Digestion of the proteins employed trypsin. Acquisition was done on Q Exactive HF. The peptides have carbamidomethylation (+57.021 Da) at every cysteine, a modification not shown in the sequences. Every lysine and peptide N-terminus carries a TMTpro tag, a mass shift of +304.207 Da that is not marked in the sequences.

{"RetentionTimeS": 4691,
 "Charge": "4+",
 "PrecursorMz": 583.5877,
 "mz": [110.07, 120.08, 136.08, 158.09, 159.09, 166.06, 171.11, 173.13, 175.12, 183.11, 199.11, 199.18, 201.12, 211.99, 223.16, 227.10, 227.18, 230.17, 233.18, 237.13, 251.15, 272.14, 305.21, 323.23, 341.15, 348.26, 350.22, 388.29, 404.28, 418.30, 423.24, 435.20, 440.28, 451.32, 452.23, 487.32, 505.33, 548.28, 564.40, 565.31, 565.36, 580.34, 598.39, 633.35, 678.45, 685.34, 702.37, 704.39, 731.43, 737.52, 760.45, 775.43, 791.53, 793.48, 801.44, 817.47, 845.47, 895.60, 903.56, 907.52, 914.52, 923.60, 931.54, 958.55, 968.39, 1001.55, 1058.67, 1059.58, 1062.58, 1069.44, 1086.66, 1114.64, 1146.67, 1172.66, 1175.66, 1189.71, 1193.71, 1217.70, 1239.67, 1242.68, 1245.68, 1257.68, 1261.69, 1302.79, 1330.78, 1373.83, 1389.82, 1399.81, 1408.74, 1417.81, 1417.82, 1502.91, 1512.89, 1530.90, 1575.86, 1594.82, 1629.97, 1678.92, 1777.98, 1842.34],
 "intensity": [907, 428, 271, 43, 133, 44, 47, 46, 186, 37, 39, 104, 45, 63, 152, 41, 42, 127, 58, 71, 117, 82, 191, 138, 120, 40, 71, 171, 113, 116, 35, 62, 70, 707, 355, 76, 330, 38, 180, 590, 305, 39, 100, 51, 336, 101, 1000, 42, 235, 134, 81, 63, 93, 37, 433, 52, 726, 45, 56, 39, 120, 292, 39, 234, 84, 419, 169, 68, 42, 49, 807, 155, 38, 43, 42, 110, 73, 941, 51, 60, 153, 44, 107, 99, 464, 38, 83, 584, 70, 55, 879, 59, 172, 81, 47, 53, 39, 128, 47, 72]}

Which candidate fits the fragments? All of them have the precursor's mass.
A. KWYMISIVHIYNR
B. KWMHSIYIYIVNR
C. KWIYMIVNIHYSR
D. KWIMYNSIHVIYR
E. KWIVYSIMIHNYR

KWYMISIVHIYNR, option A. The b and y ion matches total 19 for A, 5 for B, 7 for C, 7 for D and 8 for E.

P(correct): 0.99
Assigned peaks:
110.07	immonium H
136.08	immonium Y
158.09	y1-NH3
159.09	immonium W
173.13	int(IS-CO)
175.12	y1
183.11	int(IS-H2O)
201.12	int(IS)
223.16	int(HI-CO)
237.13	int(VH)
251.15	int(HI)
272.14	y2-NH3
305.21	tag ion
350.22	int(IVH)
435.20	y3-NH3
452.23	y3
548.28	y4-NH3
565.31	y4
685.34	y5-NH3
702.37	y5
737.52	b1
801.44	y6
895.60	a2
914.52	y7
923.60	b2
1001.55	y8
1058.67	a3
1086.66	b3
1114.64	y9
1189.71	a4
1217.70	b4
1245.68	y10
1302.79	a5
1330.78	b5
1389.82	a6
1399.81	b6-H2O
1408.74	y11
1417.82	b6
1502.91	a7
1512.89	b7-H2O
1530.90	b7
1594.82	y12
1629.97	b8